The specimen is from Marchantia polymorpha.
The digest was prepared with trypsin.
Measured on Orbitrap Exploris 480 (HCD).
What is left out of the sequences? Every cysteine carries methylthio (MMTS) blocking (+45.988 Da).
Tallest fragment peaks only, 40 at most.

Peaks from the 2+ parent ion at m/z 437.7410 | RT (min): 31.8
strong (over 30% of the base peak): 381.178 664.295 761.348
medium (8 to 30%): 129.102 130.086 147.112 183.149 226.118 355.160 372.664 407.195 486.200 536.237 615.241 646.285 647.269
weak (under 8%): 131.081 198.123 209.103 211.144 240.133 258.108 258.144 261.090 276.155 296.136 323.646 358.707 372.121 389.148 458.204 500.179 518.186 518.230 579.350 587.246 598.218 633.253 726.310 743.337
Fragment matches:
147.112	y1
579.350	y5
358.707	y6(2+)
296.136	b3
129.102	y1-18
130.086	y1-17
131.081	a2
Proposed sequence: SAHAFTLK 0.90
Modified residues: none
Calculated mass: 873.4709 Da
Intensity explained: 17%
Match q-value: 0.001
Source protein: Protein kinase domain-containing protein (AXG93_3472s1050, A0A176WMV7)
Location: 554-561
Protein's organism: Marchantia polymorpha
Residues the ladder does not order: S1-A2, A4-L7
Further peaks fit a co-eluting peptide: LPQEMEK, charge 2, m/z 437.72; its peaks: b2 211.144, y2 276.155, y3 407.195, y4 536.237, y5 664.295, y6 761.348